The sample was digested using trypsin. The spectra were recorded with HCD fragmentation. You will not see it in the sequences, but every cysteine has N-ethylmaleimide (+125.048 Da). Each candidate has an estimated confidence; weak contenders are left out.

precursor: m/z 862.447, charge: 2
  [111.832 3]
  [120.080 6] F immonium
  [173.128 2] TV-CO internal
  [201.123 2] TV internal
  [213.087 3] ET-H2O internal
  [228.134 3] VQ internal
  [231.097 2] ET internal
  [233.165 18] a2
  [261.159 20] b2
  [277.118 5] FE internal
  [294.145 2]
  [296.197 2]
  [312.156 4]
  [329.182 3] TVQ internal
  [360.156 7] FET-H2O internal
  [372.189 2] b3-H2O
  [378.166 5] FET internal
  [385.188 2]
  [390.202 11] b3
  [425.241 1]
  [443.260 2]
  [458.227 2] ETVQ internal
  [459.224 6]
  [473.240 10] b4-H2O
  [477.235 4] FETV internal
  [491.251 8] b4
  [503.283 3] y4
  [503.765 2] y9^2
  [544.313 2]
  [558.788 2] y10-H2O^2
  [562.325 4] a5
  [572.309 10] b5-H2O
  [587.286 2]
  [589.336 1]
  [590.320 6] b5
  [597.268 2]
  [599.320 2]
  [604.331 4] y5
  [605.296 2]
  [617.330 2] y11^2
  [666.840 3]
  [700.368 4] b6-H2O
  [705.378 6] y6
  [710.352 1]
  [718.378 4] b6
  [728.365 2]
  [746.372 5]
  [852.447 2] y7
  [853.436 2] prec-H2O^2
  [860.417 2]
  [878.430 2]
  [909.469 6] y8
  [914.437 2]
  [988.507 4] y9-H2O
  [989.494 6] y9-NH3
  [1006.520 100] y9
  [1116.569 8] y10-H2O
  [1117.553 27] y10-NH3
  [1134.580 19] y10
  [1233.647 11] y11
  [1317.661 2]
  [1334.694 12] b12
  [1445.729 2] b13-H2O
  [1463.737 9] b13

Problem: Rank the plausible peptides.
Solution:
#1 IFETVQPGFTTLENK (prob. 99%)

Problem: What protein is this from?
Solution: RHTO0S13e02520g1_1 (RHTO0S_13e02520g, A0A061BA87, Rhodotorula toruloides), residues 387 to 401 (shared; other genes: 1).

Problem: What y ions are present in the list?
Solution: y4, y5, y6, y7, y8, y9, y10 and y11.

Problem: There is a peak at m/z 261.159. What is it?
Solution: m/z 261.159 corresponds to b2, i.e. the first 2 residues (IF), charge 1+.